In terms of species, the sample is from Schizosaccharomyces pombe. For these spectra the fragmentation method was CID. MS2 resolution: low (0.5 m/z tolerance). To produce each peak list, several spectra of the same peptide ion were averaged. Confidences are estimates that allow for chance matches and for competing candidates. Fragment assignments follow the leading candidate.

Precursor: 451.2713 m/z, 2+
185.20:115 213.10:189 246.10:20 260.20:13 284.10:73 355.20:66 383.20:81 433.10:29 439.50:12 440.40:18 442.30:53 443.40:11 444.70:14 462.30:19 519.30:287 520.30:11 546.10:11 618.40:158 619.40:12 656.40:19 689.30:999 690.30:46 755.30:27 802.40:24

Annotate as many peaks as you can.
246.10 (y2 +VK); 519.30 (y5 +GSE); 618.40 (y6 +V); 689.30 (y7 +A); 802.40 (y8 +L); 213.10 (b2 +VL); 284.10 (b3 +A); 383.20 (b4 +V); 656.40 (b7 +GSE); 755.30 (b8 +V); 185.20 (a2); 355.20 (a4); 442.30 (prec-H2O^2+); 520.30 (y5 isotope); 619.40 (y6 isotope); 690.30 (y7 isotope)

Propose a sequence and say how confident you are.
VLAVGSEVK (confidence 0.99)

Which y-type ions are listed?
y2, y5, y6, y7 and y8.

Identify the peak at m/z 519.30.
The ion at m/z 519.30 is y5, corresponding to the last 5 residues (GSEVK), charge 1+.